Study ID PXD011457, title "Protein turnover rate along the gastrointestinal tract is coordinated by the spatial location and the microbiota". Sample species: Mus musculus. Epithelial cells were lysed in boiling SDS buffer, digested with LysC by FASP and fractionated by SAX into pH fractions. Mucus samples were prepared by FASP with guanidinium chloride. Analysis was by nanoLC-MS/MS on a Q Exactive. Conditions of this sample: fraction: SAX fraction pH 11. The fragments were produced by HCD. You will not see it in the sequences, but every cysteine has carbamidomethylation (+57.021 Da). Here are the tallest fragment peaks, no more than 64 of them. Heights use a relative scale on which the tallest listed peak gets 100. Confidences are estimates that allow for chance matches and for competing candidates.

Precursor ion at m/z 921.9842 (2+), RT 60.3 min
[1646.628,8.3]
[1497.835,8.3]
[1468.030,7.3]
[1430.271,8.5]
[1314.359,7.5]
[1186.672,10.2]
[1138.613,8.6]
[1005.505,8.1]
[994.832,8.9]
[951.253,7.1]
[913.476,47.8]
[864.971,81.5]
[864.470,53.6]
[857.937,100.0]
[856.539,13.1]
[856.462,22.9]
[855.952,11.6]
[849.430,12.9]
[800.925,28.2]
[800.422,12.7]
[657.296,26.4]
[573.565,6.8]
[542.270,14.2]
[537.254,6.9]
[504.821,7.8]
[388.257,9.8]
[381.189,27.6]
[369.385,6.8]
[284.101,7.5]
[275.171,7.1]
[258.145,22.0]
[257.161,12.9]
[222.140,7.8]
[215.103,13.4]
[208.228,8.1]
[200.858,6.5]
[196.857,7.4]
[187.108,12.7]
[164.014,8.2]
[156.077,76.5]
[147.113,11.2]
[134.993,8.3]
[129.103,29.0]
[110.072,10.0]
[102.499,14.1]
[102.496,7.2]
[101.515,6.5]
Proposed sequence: DVGNRDQMAAARGILQK (near certain)
Formula: C75H131N27O25S
Monoisotopic mass: 1841.9530 Da
Precursor mass error: +0.5 ppm
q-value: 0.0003
Matched peaks: 129.103 -> y1-H2O, 147.113 -> y1, 187.108 -> a2, 215.103 -> b2, 257.161 -> y2-H2O, 258.145 -> y2-NH3, 275.171 -> y2, 388.257 -> y3, 542.270 -> b5, 657.296 -> b6, 855.952 -> y16-NH3(2+), 856.539 -> y8, 864.470 -> y16(2+), 864.971 -> y16(2+) 13C, 913.476 -> parent-NH3(2+), 1186.672 -> y11